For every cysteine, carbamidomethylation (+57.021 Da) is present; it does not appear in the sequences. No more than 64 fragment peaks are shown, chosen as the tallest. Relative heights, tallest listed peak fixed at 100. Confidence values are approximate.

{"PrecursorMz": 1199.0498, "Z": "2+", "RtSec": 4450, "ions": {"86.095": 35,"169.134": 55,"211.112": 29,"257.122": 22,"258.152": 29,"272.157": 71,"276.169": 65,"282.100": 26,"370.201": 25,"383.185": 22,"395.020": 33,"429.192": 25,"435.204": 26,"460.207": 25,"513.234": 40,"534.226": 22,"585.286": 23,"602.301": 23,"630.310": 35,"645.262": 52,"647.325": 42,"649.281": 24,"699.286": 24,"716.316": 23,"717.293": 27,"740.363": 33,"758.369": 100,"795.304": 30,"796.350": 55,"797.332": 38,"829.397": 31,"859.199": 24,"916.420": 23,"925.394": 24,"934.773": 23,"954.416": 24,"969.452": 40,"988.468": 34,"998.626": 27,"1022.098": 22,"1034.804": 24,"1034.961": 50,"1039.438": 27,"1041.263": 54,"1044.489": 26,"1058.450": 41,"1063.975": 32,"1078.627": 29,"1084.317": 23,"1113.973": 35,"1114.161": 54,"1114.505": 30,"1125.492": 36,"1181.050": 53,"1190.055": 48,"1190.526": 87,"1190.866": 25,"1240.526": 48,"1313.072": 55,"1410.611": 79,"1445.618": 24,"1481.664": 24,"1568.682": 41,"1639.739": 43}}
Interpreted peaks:
| m/z | ion |
|---|---|
| 86.095 | immonium L/I |
| 258.152 | y_2-H2O |
| 272.157 | b_3 |
| 276.169 | y_2 |
| 513.234 | b_6-H2O |
| 630.310 | b_7 |
| 649.281 | y_5 |
| 740.363 | b_8-H2O |
| 758.369 | b_8 |
| 796.350 | y_6 |
| 829.397 | b_9 |
| 916.420 | b_10 |
| 925.394 | y_7 |
| 969.452 | b_11-H2O |
| 1034.961 | y_19²⁺ |
| 1044.489 | b_12 |
| 1125.492 | y_9 |
| 1190.055 | precursor-H2O²⁺ |
| 1190.526 | precursor-NH3²⁺ |
| 1240.526 | y_10 |
| 1410.611 | y_12 |
| 1481.664 | y_13 |
| 1568.682 | y_14 |
| 1639.739 | y_15 |
First choice: GLTGSDVQASAGLDSLEFDEETR
Probability correct: 99%
PTMs: none | Precursor mass error: -5.4 ppm | Protein's organism: Haloferax mediterranei

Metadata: Sampled organism(s): Haloferax mediterranei ATCC 33500. Sample conditions: strain: R-4 (ATCC 33500); material: membrane fraction (detergent micelles); genotype: wild type; treatment: anaerobic with 50 mM nitrate (denitrifying); time: 6 days anaerobic incubation; medium: 20% salt water with 0.5% yeast extract; extract: Triton X-100 solubilised membrane proteins; method: reversed-phase peptide LC, positive ESI QTOF, Auto MS/MS. The enzyme used for digestion was trypsin. Fragmentation type: CID.